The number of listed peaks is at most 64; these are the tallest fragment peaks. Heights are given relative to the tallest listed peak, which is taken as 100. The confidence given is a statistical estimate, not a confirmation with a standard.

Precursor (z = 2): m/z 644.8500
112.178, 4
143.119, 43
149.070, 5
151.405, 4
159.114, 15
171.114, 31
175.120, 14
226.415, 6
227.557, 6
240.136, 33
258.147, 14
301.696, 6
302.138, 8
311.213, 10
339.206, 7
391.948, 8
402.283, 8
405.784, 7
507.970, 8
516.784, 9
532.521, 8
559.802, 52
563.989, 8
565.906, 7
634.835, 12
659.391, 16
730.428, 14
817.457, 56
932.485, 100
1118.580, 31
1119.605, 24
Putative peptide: GLSVDSAQEVKR [0.99]
Monoisotopic mass: 1287.6783 Da; Precursor error: +5.6 ppm; Matched intensity: 75%; Backbone bonds with an ion: 8 of 11; From protein: Transformation/transcription domain-associated protein (TRRAP, Q9Y4A5); Location: 2049-2060; Taxon: Homo sapiens; Measured neutral mass: 1287.685 Da
Matched peaks: y8 (932.485) | y7 (817.457) | y10^2 (559.802) | a2 (143.119) | b3-H2O (240.136) | b2 (171.114) | y10 (1118.580) | y5 (659.391) | y1 (175.120) | y6 (730.428) | b3 (258.147) | int SVD (302.138) | y3 (402.283) | b4-H2O (339.206)

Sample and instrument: The material is from Homo sapiens. Proteolytic enzyme: trypsin. Fragmented using HCD.